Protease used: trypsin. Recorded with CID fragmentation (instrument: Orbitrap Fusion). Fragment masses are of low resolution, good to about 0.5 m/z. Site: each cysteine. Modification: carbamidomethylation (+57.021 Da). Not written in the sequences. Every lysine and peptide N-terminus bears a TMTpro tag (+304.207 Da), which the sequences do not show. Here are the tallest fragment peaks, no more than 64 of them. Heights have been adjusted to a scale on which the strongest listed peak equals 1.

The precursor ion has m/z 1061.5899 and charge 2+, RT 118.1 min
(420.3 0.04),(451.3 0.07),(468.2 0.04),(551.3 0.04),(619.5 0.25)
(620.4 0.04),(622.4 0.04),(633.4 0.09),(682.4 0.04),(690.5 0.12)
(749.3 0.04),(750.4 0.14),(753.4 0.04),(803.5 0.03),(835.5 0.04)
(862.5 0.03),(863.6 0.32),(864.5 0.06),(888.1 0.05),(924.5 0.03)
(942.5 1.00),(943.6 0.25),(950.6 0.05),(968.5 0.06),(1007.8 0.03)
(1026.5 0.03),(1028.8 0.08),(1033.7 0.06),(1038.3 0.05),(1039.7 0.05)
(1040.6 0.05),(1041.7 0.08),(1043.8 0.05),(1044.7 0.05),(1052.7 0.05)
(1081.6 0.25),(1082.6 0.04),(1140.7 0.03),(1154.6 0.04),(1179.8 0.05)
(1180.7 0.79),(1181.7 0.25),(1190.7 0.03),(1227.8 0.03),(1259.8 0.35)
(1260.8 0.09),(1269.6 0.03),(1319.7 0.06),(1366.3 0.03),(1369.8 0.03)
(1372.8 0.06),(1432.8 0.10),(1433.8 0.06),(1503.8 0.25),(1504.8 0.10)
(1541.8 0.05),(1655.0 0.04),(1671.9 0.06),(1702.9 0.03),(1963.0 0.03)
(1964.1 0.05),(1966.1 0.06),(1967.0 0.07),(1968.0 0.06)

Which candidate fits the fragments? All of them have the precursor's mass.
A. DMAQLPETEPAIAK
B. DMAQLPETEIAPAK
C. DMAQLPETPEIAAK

B
For the b and y ions, the match counts are 14 for A, 18 for B and 13 for C.

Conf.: confident, 99%
Peak labels: 420.3 -> b1, 451.3 -> y1, 551.3 -> b2, 619.5 -> y3, 620.4 -> y3 iso1, 622.4 -> b3, 690.5 -> y4, 750.4 -> b4, 803.5 -> y5, 835.5 -> a5, 863.6 -> b5, 864.5 -> b5 iso1, 942.5 -> b6-H2O, 1033.7 -> y7, 1052.7 -> p-H2O^2, 1190.7 -> b8, 1259.8 -> y9, 1260.8 -> y9 iso1, 1319.7 -> b9, 1372.8 -> y10, 1432.8 -> b10, 1433.8 -> b10 iso1, 1503.8 -> b11, 1504.8 -> b11 iso1, 1655.0 -> b13-NH3, 1671.9 -> b13, 1702.9 -> y13